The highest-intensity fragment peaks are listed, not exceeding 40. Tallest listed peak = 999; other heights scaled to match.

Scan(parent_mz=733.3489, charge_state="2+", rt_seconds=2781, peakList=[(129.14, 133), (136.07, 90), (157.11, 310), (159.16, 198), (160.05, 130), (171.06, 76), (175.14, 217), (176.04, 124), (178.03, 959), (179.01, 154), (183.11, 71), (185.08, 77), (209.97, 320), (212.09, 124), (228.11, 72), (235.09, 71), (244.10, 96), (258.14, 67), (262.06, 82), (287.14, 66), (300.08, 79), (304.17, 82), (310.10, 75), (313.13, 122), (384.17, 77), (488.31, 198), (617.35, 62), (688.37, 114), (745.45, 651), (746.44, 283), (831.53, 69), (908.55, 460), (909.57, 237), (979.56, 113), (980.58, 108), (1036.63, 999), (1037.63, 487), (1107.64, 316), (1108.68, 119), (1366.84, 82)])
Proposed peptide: VGSN(+0.98)AGAYGAEALER
Confidence in the match: very likely, 95%
Mods: deamidation on N4 | Molecular formula: C61H96N18O24 | Theoretical neutral mass: 1464.6845 Da | Explained intensity: 63% | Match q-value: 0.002 | Observed mass: 1464.683 Da
Peak annotations: y10 1036.63; y7 745.45; y10 M+1 1037.63; y8 908.55; y11 1107.64; b2 157.11; y7 M+1 746.44; y8 M+1 909.57; y1 175.14; y4 488.31; a2 129.14; y11 M+1 1108.68; y6 688.37; y9 979.56; b3 244.10; imm Y 136.07; y2 304.17; y14 1366.84; b10-H2O 831.53; y2-NH3 287.14; y5 617.35

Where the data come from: The sample was digested using trypsin. Fragmentation: HCD. MS2 resolution: low (0.5 m/z tolerance).